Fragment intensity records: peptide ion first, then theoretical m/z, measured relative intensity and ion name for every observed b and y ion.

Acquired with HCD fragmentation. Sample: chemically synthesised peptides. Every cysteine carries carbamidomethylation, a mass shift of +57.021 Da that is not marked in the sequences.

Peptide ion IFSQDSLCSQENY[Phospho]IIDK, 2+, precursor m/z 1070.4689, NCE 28
147.113 [20] y1
261.160 [59] b2
262.140 [79] y2
375.224 [67] y3
488.308 [25] y4
591.277 [19] b5
845.380 [40] y6
940.393 [15] y15++
974.423 [17] y7
1189.514 [94] y9
1349.544 [100] y10
1462.628 [50] y11
1549.660 [48] y12
1664.687 [47] y13

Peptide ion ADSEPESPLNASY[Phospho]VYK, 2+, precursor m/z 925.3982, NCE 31
147.113 [9] y1
187.071 [16] b2
274.103 [21] b3
310.176 [17] y2
403.146 [11] b4
409.245 [8] y3
500.199 [6] b5
567.765 [15] y9++
611.281 [12] y10++
629.241 [4] b6
652.274 [11] y4
716.273 [6] b7
724.329 [100] y12++
739.306 [23] y5
810.343 [25] y6
813.326 [2] b8
924.386 [28] y7
1037.470 [11] y8
1040.453 [1] b10
1134.523 [95] y9
1221.555 [46] y10
1350.598 [6] y11
1447.651 [48] y12

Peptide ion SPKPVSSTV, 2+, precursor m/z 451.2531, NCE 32
118.086 [72] y1
185.092 [22] b2
219.134 [100] y2
255.158 [3] b5++
298.674 [7] b6++
306.166 [2] y3
313.187 [37] b3
342.190 [2] b7++
393.198 [2] y4
407.737 [3] y8++
410.240 [13] b4
509.308 [48] b5
589.319 [8] y6
596.340 [58] b6
683.372 [73] b7
717.414 [12] y7
784.420 [38] b8
814.467 [2] y8

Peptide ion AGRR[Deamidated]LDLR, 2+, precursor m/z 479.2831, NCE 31
175.119 [8] y1
288.203 [100] y2
403.230 [1] y3
442.252 [1] b4
516.314 [2] y4
670.363 [58] b6
783.447 [2] b7

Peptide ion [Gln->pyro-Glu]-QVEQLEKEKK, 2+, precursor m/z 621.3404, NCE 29
147.113 [100] y1
211.108 [26] b2
275.208 [60] y2
340.150 [41] b3
404.250 [30] y3
451.769 [35] y7++
468.209 [86] b4
516.290 [31] y8++
532.345 [52] y4
548.288 [4] b9++
581.293 [44] b5
661.388 [59] y5
710.336 [13] b6
774.472 [61] y6
902.531 [14] y7
967.473 [63] b8
1031.573 [5] y8
1095.568 [53] b9

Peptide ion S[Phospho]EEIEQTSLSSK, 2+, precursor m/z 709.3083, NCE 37
147.113 [29] y1
234.145 [25] y2
297.048 [18] b2
321.177 [79] y3
426.091 [22] b3
434.261 [28] y4
521.293 [45] y5
622.341 [56] y6
750.399 [39] y7
879.442 [100] y8
992.526 [69] y9
1121.568 [13] y10

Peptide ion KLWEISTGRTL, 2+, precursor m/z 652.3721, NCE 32
242.186 [14] b2
428.266 [9] b3
446.272 [5] y4
531.783 [1] y9++
536.301 [4] b9++
547.320 [9] y5
557.308 [5] b4
586.825 [3] b10++
634.352 [52] y6
670.392 [6] b5
747.436 [47] y7
757.424 [1] b6
858.472 [4] b7
876.479 [48] y8
915.493 [1] b8
1062.558 [100] y9
1175.642 [39] y10

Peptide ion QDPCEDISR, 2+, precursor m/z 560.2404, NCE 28
175.119 [3] y1
244.093 [15] b2
262.151 [6] y2
341.146 [2] b3
375.235 [7] y3
438.698 [100] y7++
490.262 [10] y4
496.211 [3] y8++
619.305 [11] y5
779.335 [10] y6
876.388 [48] y7
991.415 [2] y8

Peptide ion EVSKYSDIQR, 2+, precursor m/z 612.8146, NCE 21
175.119 [5] y1
229.118 [6] b2
416.262 [46] y3
444.245 [8] b4
455.243 [20] y7++
498.759 [100] y8++
548.293 [9] y9++
607.309 [8] b5
618.321 [41] y5
781.384 [79] y6
809.368 [38] b7
909.479 [7] y7
996.511 [33] y8

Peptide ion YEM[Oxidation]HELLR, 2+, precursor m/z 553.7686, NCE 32
175.119 [42] y1
288.203 [19] y2
293.113 [55] b2
334.198 [42] y5++
401.287 [42] y3
407.716 [84] y6++
440.149 [15] b3
472.237 [33] y7++
530.330 [76] y4
577.208 [6] b4
667.389 [100] y5
706.250 [10] b5
814.424 [37] y6
819.334 [7] b6
932.418 [5] b7
943.467 [10] y7

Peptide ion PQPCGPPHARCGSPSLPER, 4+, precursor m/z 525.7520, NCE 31
175.119 [11] y1
201.111 [4] y3++
226.119 [38] b2
349.695 [8] y6++
401.214 [22] y3
468.208 [3] b13+++
471.716 [1] b9++
488.577 [2] y13+++
514.298 [3] y4
520.928 [4] y14+++
529.570 [2] b15+++
539.935 [4] y15+++
540.224 [4] b5
579.788 [4] y10++
593.279 [10] y16+++
601.330 [5] y5
615.306 [12] y11++
625.630 [100] y17+++
658.293 [1] b12++
683.836 [8] y12++
698.383 [10] y6
701.809 [3] b13++
732.362 [21] y13++
780.889 [11] y14++
793.851 [3] b15++
809.399 [35] y15++
850.393 [1] b16++
889.415 [21] y16++

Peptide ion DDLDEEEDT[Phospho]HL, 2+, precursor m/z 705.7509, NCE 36
231.061 [100] b2
269.161 [63] y2
344.145 [22] b3
450.175 [7] y3
459.172 [10] b4
565.202 [7] y4
694.244 [9] y5
823.287 [8] y6
952.330 [17] y7
1067.356 [26] y8